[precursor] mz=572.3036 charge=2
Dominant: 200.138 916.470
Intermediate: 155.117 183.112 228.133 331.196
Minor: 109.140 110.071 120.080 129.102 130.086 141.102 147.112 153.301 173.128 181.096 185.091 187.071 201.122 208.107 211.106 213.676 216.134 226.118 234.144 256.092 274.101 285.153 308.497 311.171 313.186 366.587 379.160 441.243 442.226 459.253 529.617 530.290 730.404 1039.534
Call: NIGESLAQPSK
Posterior probability: 0.99
Not ruled out: none found
Chemical formula: C48H82N14O18
Error: -0.4 ppm
Intensity explained: 81%
Bonds covered: 8 of 10
From protein: Beta'-coat protein (Bma-copb-2, A0A0H5SR49)
Position in protein: 786-796
Protein's organism: Brugia malayi
Observed mass: 1142.593 Da
Stretches of unproven order: N1-I2, S5-L6
Explained peaks:
147.112: y1
234.144: y2
331.196: y3
459.253: y4
530.290: y5
730.404: y7
916.470: y9
228.133: b2
285.153: b3
129.102: y1-H2O
130.086: y1-NH3
216.134: y2-H2O
313.186: y3-H2O
441.243: y4-H2O
442.226: y4-NH3
211.106: b2-NH3
200.138: a2
173.128: internal SL-CO
183.112: internal SL-H2O
185.091: internal PS
187.071: internal GE
201.122: internal SL
226.118: internal QP
256.092: internal GES-H2O
274.101: internal GES

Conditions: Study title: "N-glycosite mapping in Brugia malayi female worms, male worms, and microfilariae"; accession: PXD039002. Sample: Brugia malayi. Recorded for this sample: material: whole worms; time: adult female; treatment: PNGase F deglycosylation in 18O water; extract: total tryptic peptides (no enrichment). The protein sample was treated with trypsin for digestion. Instrument = Q Exactive; fragmentation = HCD.